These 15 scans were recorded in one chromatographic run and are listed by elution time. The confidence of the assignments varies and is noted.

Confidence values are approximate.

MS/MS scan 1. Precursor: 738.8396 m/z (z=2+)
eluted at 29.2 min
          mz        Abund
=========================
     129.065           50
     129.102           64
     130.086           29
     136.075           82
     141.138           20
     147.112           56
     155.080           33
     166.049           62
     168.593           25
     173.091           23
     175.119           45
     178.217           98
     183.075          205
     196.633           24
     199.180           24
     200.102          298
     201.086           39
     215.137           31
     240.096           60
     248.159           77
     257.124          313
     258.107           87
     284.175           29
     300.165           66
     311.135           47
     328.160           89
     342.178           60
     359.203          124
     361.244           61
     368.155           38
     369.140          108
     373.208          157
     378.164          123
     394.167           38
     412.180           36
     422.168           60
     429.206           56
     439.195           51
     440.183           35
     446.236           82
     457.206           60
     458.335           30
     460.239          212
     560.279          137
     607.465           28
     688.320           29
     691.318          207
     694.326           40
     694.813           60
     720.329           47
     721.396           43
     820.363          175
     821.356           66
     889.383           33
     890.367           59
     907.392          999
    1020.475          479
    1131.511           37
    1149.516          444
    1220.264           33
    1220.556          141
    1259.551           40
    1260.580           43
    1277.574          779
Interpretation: AQGAEISEMNSPSR, 0.99
Annotation: 129.07 is internal GA, 173.09 is internal AE-CO, 175.12 is y1, 183.08 is b2-NH3, 200.10 is b2, 201.09 is internal AE, 240.10 is b3-NH3, 257.12 is b3, 258.11 is internal GAE, 300.17 is a4, 311.14 is b4-NH3, 328.16 is b4, 342.18 is y3-NH3, 359.20 is y3, 429.21 is y4-NH3, 439.20 is b5-H2O, 446.24 is y4, 457.21 is b5, 560.28 is y5, 691.32 is y6, 694.81 is y13-NH3^2, 820.36 is y7, 889.38 is y8-H2O, 890.37 is y8-NH3, 907.39 is y8, 1020.48 is y9, 1131.51 is y10-H2O, 1149.52 is y10, 1220.56 is y11, 1277.57 is y12

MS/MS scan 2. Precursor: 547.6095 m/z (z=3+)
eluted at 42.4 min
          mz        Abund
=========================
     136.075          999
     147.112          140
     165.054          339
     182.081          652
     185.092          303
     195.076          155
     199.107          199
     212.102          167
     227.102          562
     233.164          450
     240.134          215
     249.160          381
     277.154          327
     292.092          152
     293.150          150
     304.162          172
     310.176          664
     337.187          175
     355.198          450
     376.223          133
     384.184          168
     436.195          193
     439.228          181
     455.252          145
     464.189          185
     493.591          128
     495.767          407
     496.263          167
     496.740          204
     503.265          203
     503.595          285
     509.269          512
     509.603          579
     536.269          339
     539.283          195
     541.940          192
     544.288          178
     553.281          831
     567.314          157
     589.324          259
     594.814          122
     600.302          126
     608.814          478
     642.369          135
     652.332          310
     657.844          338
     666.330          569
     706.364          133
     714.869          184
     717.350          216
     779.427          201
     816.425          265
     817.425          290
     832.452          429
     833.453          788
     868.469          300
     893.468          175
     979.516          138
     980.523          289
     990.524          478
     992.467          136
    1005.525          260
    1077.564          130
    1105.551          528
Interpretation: DPNHFRPAGLPEKY, 0.99
Annotation: 136.08 is immonium Y, 182.08 is y1, 185.09 is a2, 195.08 is b2-H2O, 293.15 is y2-NH3, 310.18 is y2, 337.19 is internal PEK-H2O, 355.20 is internal PEK, 384.18 is b6^2, 436.20 is a4, 464.19 is b4, 496.74 is b9^2, 509.27 is y13^3, 509.60 is y13^3 iso1, 536.27 is y4, 541.94 is prec-NH3^3, 553.28 is b10^2, 589.32 is y10^2, 652.33 is internal PNHFR, 657.84 is y11^2, 666.33 is b12^2, 706.36 is y6, 714.87 is y12^2, 992.47 is b9, 1077.56 is a10, 1105.55 is b10

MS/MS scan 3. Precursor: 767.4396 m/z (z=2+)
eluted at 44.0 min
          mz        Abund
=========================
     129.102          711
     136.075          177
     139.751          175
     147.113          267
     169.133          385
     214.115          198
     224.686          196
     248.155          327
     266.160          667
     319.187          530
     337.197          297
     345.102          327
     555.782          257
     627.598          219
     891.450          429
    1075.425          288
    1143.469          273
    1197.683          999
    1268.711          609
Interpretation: HKAPVIDIGIANTGK, 0.60
Annotation: 129.10 is y1-H2O, 147.11 is y1, 266.16 is b2, 319.19 is b3-H2O, 337.20 is b3, 1197.68 is y12, 1268.71 is y13

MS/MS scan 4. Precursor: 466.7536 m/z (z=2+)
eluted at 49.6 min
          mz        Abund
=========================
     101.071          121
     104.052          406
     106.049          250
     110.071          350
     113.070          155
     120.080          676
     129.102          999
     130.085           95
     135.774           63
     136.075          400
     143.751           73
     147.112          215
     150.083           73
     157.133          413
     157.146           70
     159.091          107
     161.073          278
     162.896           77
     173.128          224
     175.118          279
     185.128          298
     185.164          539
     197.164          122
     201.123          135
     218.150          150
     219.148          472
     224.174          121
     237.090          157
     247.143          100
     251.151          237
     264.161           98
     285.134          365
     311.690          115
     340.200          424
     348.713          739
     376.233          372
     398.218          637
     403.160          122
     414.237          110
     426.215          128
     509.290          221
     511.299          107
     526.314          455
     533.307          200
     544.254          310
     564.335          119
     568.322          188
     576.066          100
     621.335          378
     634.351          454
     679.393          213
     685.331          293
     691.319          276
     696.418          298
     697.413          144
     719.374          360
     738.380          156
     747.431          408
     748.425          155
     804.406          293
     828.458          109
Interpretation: KLFHLGMS, 0.99
Annotation: 104.05 is immonium M, 106.05 is y1, 110.07 is immonium H, 120.08 is immonium F, 224.17 is b2-H2O, 237.09 is y2, 311.69 is b5-NH3^2, 340.20 is b6-NH3^2, 348.71 is b6^2, 398.22 is internal LFH, 414.24 is b7^2, 509.29 is b4-NH3, 511.30 is internal LFHL, 526.31 is b4, 544.25 is y5, 679.39 is b6-NH3, 691.32 is y6, 696.42 is b6, 804.41 is y7

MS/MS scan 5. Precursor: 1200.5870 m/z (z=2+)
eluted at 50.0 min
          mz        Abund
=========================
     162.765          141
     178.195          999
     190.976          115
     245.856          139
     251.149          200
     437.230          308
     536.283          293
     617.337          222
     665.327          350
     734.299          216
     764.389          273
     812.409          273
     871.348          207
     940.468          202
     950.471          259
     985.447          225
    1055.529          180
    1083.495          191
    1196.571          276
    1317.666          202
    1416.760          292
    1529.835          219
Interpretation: TTAC[Carbamidomethyl]YHHLVLTVGGSADSQNLR, 0.90
Annotation: 617.34 is y5, 734.30 is b6, 871.35 is b7, 1055.53 is y19-NH3^2, 1083.50 is b9, 1196.57 is b10, 1317.67 is y13, 1416.76 is y14, 1529.84 is y15

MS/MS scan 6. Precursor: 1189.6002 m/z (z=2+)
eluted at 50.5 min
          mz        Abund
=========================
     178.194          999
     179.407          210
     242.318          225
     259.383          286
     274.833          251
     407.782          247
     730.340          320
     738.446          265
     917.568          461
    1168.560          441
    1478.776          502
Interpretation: VAPTVETSDPYADDPVRHPALK, 0.60
Annotation: 917.57 is y8, 1478.78 is y13

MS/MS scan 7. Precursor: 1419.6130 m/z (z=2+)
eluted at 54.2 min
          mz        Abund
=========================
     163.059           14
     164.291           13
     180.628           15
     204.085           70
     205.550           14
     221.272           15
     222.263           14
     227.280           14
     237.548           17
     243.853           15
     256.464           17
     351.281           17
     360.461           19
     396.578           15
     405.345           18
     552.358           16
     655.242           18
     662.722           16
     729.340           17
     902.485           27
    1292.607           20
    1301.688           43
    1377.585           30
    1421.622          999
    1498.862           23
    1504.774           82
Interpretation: M[Oxidation]SQKQEEENPAEETGEEKQDTQEK, 0.60
Annotation: 1292.61 is y11, 1421.62 is y12

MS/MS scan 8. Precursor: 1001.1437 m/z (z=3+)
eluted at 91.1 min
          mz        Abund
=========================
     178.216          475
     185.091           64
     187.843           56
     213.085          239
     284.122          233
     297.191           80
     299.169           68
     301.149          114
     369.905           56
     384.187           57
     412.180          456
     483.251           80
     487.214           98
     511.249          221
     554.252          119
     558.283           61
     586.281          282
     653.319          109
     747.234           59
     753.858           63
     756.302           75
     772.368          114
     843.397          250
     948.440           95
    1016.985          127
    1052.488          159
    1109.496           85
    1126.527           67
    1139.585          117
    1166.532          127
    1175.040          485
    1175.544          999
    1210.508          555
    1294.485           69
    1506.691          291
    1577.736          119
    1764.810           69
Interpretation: AAPDAQVPPEYVWAPAKPPEETSDHADL, 0.60
Annotation: 284.12 is internal APD, 297.19 is internal PAK, 299.17 is internal AQV, 412.18 is internal PDAQ, 487.21 is internal PPEY, 511.25 is internal PDAQV, 554.25 is b6, 586.28 is internal PPEYV, 653.32 is b7, 753.86 is y14^2, 1126.53 is y20^2, 1166.53 is y21-NH3^2, 1175.04 is y21^2, 1175.54 is y21^2 iso1, 1210.51 is y11, 1506.69 is y14, 1577.74 is y15

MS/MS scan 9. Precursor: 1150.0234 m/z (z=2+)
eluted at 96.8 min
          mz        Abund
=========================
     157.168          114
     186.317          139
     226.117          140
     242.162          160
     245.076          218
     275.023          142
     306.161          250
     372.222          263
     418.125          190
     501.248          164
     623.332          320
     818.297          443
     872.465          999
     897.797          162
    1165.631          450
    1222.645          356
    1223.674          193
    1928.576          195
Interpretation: [Acetyl]-MDEQSQGMQGPPVPQFQPQK, 0.90
Annotation: 226.12 is internal PQ, 245.08 is internal DE, 372.22 is y3, 418.13 is b3, 818.30 is b7, 872.47 is y7, 1165.63 is y10, 1222.65 is y11

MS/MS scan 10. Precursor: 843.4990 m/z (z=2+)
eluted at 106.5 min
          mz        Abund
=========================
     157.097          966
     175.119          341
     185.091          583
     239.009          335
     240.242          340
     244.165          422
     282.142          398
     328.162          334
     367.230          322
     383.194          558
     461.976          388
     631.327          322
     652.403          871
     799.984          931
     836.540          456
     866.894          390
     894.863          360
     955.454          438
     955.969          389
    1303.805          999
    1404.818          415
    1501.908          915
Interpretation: SPPTPTGLVHLVVVAAK, 0.90
Annotation: 157.10 is a2, 185.09 is b2, 282.14 is b3, 383.19 is b4, 652.40 is y13^2, 799.98 is y16^2, 836.54 is y8, 1303.81 is y13, 1501.91 is y15

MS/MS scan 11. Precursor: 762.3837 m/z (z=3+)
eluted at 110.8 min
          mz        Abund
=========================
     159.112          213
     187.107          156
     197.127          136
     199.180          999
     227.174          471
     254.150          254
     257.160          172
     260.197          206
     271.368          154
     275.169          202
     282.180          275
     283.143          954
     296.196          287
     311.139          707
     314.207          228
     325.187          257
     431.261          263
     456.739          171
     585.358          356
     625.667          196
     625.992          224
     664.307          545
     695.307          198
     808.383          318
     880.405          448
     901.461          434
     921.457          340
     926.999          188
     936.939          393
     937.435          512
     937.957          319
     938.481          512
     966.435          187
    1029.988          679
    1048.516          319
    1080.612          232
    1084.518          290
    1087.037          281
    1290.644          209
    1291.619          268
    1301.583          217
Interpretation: ILSVLGEC[Carbamidomethyl]LDHFGPGC[Carbamidomethyl]VGVQK, 0.90
Annotation: 199.18 is a2, 227.17 is b2, 257.16 is y5-NH3^2, 275.17 is y2, 296.20 is b3-H2O, 314.21 is b3, 431.26 is y4, 880.41 is y16^2, 901.46 is y9, 936.94 is y17^2, 937.44 is y17^2 iso1, 1029.99 is y19^2, 1048.52 is y10

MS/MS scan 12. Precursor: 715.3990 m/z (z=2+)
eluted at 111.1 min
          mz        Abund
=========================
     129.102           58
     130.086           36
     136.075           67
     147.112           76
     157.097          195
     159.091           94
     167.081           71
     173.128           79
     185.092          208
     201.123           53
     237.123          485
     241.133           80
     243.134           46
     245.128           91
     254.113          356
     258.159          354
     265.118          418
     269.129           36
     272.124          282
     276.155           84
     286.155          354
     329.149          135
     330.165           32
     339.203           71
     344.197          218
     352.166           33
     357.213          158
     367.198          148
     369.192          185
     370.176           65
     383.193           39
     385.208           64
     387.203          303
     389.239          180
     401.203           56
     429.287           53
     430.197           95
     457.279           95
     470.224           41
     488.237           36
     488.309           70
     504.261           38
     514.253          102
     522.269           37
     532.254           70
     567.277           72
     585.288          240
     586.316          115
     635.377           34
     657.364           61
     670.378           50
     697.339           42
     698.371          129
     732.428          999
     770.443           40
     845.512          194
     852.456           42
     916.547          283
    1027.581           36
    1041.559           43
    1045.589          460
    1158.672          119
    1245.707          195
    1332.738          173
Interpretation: PSSIEAIPFVIEK, 0.90
Annotation: 129.10 is y1-H2O, 130.09 is y1-NH3, 147.11 is y1, 157.10 is a2, 167.08 is b2-H2O, 173.13 is internal SI-CO, 185.09 is b2, 201.12 is internal SI, 243.13 is internal IE, 245.13 is internal PF, 254.11 is b3-H2O, 272.12 is b3, 276.16 is y2, 330.17 is internal SIE, 344.20 is internal PFV, 357.21 is a4, 367.20 is b4-H2O, 385.21 is b4, 389.24 is y3, 401.20 is internal SIEA, 457.28 is internal IPFV, 488.31 is y4, 514.25 is b5, 567.28 is b6-H2O, 585.29 is b6, 635.38 is y5, 670.38 is a7, 698.37 is b7, 732.43 is y6, 845.51 is y7, 916.55 is y8, 1027.58 is y9-H2O, 1041.56 is b10, 1045.59 is y9, 1158.67 is y10, 1245.71 is y11, 1332.74 is y12

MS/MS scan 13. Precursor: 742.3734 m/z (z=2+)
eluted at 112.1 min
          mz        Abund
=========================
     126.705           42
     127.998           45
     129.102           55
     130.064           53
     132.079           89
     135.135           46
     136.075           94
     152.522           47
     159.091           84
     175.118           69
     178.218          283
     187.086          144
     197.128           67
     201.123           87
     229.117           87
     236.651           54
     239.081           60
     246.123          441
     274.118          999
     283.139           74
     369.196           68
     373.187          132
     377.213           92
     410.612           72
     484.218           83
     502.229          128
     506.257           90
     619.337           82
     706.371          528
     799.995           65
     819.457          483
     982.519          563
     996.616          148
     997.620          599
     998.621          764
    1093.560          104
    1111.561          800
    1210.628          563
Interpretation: SWVEYLSLETTR, 0.99
Annotation: 136.08 is immonium Y, 159.09 is immonium W, 175.12 is y1, 201.12 is internal LS, 229.12 is internal VE, 246.12 is a2, 274.12 is b2, 373.19 is b3, 377.21 is y3, 484.22 is b4-H2O, 502.23 is b4, 506.26 is y4, 619.34 is y5, 706.37 is y6, 819.46 is y7, 982.52 is y8, 1093.56 is y9-H2O, 1111.56 is y9, 1210.63 is y10

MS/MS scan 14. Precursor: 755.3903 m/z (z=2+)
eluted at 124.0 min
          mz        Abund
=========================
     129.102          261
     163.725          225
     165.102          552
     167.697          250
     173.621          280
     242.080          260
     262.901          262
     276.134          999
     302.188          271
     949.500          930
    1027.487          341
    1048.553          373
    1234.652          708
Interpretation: FQWVSLC[Carbamidomethyl]VTELK, 0.90
Annotation: 129.10 is y1-H2O, 276.13 is b2, 949.50 is y8, 1048.55 is y9, 1234.65 is y10

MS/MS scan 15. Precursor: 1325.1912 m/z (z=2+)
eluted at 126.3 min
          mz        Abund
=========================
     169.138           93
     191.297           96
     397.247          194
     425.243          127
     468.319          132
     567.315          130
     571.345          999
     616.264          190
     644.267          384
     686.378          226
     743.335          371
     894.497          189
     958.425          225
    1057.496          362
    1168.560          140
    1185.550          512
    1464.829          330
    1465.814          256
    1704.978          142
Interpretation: DYIDHVSQVQPVDGVVLVDPDLVK, 0.90
Annotation: 567.32 is internal PVDGVV, 571.35 is y5, 644.27 is b5, 686.38 is y6, 743.34 is b6, 958.43 is b8, 1057.50 is b9, 1185.55 is b10, 1464.83 is y14

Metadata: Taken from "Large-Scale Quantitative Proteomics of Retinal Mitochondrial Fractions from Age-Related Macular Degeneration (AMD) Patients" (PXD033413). In terms of species, the sample is from Homo sapiens. Conditions of this sample: material: retinal pigment epithelium, organelle-enriched fraction; clinical group: early AMD (Minnesota Grading System stage 2). Proteolytic enzyme: trypsin. Data were collected on Orbitrap Fusion Lumos.